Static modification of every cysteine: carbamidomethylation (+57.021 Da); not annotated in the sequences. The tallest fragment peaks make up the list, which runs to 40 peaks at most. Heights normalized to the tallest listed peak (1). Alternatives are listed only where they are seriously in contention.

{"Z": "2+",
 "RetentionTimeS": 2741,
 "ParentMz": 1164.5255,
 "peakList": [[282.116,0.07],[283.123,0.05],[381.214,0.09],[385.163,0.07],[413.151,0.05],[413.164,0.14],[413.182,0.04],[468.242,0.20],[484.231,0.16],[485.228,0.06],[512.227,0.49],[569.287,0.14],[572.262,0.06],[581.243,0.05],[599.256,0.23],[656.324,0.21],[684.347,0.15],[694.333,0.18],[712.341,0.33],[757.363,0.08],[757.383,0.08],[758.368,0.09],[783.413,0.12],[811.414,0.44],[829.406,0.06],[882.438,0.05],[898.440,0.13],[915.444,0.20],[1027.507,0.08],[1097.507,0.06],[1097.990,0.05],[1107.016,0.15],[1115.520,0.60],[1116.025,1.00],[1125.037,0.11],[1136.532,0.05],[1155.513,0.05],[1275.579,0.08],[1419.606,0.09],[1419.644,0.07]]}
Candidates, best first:
1. HGSMVSLVSGAS[+79.9663]GYSATSTSSFK, 0.90
2. HGSMVSLVSGASGYS[+79.9663]ATSTSSFK, 0.05
PTMs: phosphorylation on S12
Monoisotopic mass: 2327.0141 Da
Error: +9.6 ppm
Share of listed intensity explained: 82%
Backbone bonds with an ion: 13 of 22
Source protein: Ceramide transfer protein (CERT1, Q9Y5P4)
Identified fragments for the leading candidate: {"381.214": "y3", "468.242": "y4", "569.287": "y5", "656.324": "y6", "757.363": "y7", "915.444": "y9", "282.116": "b3", "413.164": "b4", "512.227": "b5", "599.256": "b6", "712.341": "b7", "811.414": "b8", "898.440": "b9", "1275.579": "y13-H3PO4", "1419.644": "y15-H3PO4", "581.243": "b6-H2O", "694.333": "b7-H2O", "385.163": "a4", "484.231": "a5", "684.347": "a7", "783.413": "a8", "1115.520": "parent-H3PO4++", "1155.513": "parent-H2O++", "1116.025": "parent-H3PO4++ 13C"}

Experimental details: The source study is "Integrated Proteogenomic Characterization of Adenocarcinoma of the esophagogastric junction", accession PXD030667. The biological material was derived from Homo sapiens. Digested with trypsin. MS/MS acquired on autoflex.